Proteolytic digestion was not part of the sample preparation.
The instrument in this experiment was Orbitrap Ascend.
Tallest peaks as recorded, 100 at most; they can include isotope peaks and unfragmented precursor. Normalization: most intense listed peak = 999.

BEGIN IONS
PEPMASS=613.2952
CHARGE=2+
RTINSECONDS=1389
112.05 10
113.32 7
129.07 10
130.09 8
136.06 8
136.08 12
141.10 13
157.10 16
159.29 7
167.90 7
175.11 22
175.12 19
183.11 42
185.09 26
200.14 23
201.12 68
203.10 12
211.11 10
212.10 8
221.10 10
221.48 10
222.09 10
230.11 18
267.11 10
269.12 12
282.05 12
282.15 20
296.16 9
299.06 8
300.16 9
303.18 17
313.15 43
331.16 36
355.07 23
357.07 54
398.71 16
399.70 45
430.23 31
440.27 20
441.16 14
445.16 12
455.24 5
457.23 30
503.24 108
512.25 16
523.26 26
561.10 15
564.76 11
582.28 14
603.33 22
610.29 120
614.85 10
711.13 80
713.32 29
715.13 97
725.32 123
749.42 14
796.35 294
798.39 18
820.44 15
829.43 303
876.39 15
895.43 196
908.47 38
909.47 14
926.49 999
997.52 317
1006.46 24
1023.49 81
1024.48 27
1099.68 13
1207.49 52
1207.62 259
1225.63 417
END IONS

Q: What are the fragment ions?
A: 136.08 Imm-Y, 175.11 a2, 175.12 y1, 185.09 b2-H2O, 203.10 b2, 303.18 y2, 313.15 b3-H2O, 331.16 b3, 430.23 b4, 503.24 y9-H2O++, 512.25 y9++, 523.26 y4, 610.29 y5, 725.32 y6, 796.35 y7, 895.43 y8, 1006.46 y9-NH3, 1023.49 y9

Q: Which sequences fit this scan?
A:
1) TTQVADSGYQR, 0.99

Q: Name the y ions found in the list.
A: y1, y2, y4, y5, y6, y7, y8 and y9.

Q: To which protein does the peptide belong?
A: Exocyst complex component 4 (EXOC4, Q96A65), residues 315 to 325.